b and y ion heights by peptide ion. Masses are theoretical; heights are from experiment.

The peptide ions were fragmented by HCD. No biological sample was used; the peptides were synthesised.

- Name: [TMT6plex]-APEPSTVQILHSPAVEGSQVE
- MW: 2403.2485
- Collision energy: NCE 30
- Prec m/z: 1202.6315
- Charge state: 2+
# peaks
(148.060 4) [y1+]  (247.129 3) [y2+]  (301.207 100) [b1+]  (398.260 3) [b2+]  (519.241 3) [y5+]  (527.303 72) [b3+]  (648.284 9) [y6+]  (701.898 44) [b11++]  (711.387 6) [b5+]  (745.414 85) [b12++]
(747.352 9) [y7+]  (793.941 9) [b13++]  (812.435 14) [b6+]  (829.459 60) [b14++]  (878.993 50) [b15++]  (911.504 28) [b7+]  (915.442 80) [y9+]  (943.515 53) [b16++]  (972.025 14) [b17++]  (1002.474 28) [y10+]
(1015.541 18) [b18++]  (1039.562 41) [b8+]  (1052.531 8) [y20++]  (1079.571 49) [b19++]  (1129.105 48) [b20++]  (1139.533 23) [y11+]  (1152.646 46) [b9+]  (1252.617 10) [y12+]  (1265.730 54) [b10+]  (1365.701 3) [y13+]
(1402.789 31) [b11+]  (1489.821 23) [b12+]  (1493.759 3) [y14+]
$$$$

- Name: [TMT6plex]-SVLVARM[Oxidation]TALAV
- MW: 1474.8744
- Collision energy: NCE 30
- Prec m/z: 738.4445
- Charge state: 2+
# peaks
(118.086 3) [y1+]  (189.123 14) [y2+]  (302.207 4) [y3+]  (317.202 30) [b1+]  (373.245 2) [y4+]  (416.271 31) [b2+]  (428.284 16) [b6++]  (501.802 7) [b7++]  (529.355 25) [b3+]  (552.326 7) [b8++]
(587.844 30) [b9++]  (628.423 25) [b4+]  (644.386 90) [b10++]  (679.905 100) [b11++]  (699.460 16) [b5+]  (777.429 2) [y7+]  (848.466 6) [y8+]  (855.561 2) [b6+]  (947.534 6) [y9+]  (1060.618 6) [y10+]
(1159.687 4) [y11+]  (1174.682 2) [b9+]  (1287.766 2) [b10+]
$$$$

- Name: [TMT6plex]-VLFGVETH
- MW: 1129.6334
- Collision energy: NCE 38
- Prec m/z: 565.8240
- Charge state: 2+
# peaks
(156.077 100) [y1+]  (257.124 29) [y2+]  (329.239 23) [b1+]  (386.167 4) [y3+]  (442.323 18) [b2+]  (589.391 11) [b3+]  (646.413 28) [b4+]  (745.481 14) [b5+]  (874.524 9) [b6+]  (975.571 3) [b7+]
$$$$

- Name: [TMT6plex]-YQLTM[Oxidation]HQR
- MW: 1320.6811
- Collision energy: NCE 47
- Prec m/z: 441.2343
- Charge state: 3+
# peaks
(175.119 50) [y1+]  (220.622 15) [y3++]  (303.178 36) [y2+]  (393.234 100) [b1+]  (440.236 32) [y3+]  (521.292 94) [b2+]  (587.272 2) [y4+]  (634.376 11) [b3+]  (735.424 4) [b4+]
$$$$

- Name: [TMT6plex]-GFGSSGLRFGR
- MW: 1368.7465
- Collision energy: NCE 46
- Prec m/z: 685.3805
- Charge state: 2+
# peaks
(175.119 95) [y1+]  (232.140 15) [y2+]  (287.192 90) [b1+]  (379.209 44) [y3+]  (434.260 34) [b2+]  (491.282 41) [b3+]  (496.280 10) [b8++]  (578.314 44) [b4+]  (598.325 5) [b10++]  (665.346 42) [b5+]
(722.367 100) [b6+]  (835.451 28) [b7+]  (936.501 8) [y9+]
$$$$

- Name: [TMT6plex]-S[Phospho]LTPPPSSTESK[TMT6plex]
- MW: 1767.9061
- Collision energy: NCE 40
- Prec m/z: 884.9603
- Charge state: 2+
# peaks
(376.276 42) [y1+]  (397.169 54) [b1+]  (463.308 67) [y2+]  (482.761 17) [y7++]  (510.253 3) [b2+]  (531.287 64) [y8++]  (579.814 26) [y9++]  (592.350 27) [y3+]  (611.300 2) [b3+]  (693.398 20) [y4+]
(780.430 23) [y5+]  (805.406 1) [b5+]  (867.462 21) [y6+]  (964.515 67) [y7+]  (1061.568 100) [y8+]  (1158.620 91) [y9+]  (1259.668 6) [y10+]
$$$$

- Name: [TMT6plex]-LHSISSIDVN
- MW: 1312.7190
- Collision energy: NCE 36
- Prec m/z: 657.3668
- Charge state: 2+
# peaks
(133.061 54) [y1+]  (232.129 19) [y2+]  (343.254 40) [b1+]  (384.234 61) [b5++]  (427.750 28) [b6++]  (480.313 43) [b2+]  (541.806 100) [b8++]  (567.345 57) [b3+]  (680.429 40) [b4+]  (767.461 19) [b5+]
(854.493 21) [b6+]  (1082.604 29) [b8+]
$$$$

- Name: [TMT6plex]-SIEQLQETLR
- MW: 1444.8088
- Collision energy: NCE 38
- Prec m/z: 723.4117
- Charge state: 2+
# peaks
(175.119 95) [y1+]  (288.203 16) [y2+]  (317.202 64) [b1+]  (389.251 45) [y3+]  (430.286 37) [b2+]  (518.293 10) [y4+]  (559.329 62) [b3+]  (646.352 15) [y5+]  (687.387 100) [b4+]  (759.436 18) [y6+]
(800.472 51) [b5+]  (887.495 30) [y7+]  (928.530 28) [b6+]  (1016.537 26) [y8+]  (1057.573 20) [b7+]  (1129.621 19) [y9+]  (1158.620 9) [b8+]
$$$$

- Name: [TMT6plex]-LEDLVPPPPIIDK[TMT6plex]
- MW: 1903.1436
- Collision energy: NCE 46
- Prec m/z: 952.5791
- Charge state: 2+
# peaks
(343.254 12) [b1+]  (376.276 28) [y1+]  (456.292 4) [y6++]  (472.297 12) [b2+]  (491.303 9) [y2+]  (587.324 100) [b3+]  (604.387 9) [y3+]  (700.408 14) [b4+]  (717.471 2) [y4+]  (799.476 4) [b5+]
(814.524 7) [y5+]  (911.576 9) [y6+]  (1008.629 3) [y7+]
$$$$

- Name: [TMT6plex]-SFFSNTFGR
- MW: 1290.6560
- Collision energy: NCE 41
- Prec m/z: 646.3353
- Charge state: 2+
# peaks
(175.119 100) [y1+]  (232.140 23) [y2+]  (317.202 79) [b1+]  (379.209 26) [y3+]  (464.271 97) [b2+]  (480.257 18) [y4+]  (594.299 14) [y5+]  (611.339 78) [b3+]  (681.331 33) [y6+]  (698.371 66) [b4+]
(812.414 79) [b5+]  (828.400 26) [y7+]  (913.462 27) [b6+]  (975.468 22) [y8+]  (1060.530 3) [b7+]
$$$$

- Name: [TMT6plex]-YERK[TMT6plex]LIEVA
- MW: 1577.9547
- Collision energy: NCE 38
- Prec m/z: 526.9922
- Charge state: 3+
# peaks
(189.123 91) [y2+]  (339.692 45) [b3++]  (393.234 36) [b1+]  (518.321 18) [b4++]  (522.276 64) [b2+]  (529.350 91) [y7++]  (574.863 27) [b5++]  (593.871 27) [y8++]  (631.405 18) [b6++]  (695.927 100) [b7++]
(745.461 9) [b8++]  (901.592 9) [y6+]
$$$$

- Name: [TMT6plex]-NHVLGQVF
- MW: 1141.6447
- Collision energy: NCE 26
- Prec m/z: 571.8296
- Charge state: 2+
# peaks
(166.086 3) [y1+]  (265.155 7) [y2+]  (347.216 9) [b4++]  (375.727 7) [b5++]  (439.756 100) [b6++]  (481.272 11) [b2+]  (489.290 42) [b7++]  (580.340 19) [b3+]  (693.424 18) [b4+]  (750.446 10) [b5+]
(878.505 17) [b6+]  (977.573 2) [b7+]
$$$$